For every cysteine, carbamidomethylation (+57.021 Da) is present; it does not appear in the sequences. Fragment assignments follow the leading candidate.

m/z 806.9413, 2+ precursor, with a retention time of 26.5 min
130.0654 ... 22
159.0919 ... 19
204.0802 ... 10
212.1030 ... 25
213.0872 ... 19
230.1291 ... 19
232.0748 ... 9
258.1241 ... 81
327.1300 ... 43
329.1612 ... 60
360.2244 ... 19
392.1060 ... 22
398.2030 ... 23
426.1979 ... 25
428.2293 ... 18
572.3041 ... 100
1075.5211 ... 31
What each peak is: y5 572.3041, b2 258.1241, b3 329.1612, int(PDN) 327.1300, int(VPDN) 426.1979, y3 360.2244, int(PD) 213.0872, a2 230.1291, imm W 159.0919, b4 428.2293
Candidate peptides: {"AWAVLATTAGVPDNVK": "90%"}
Mods: none
Formula: C73H117N19O22
Matched intensity: 74%
Bonds covered: 5 of 15

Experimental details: The digesting enzyme was trypsin. MS/MS acquired on Q Exactive.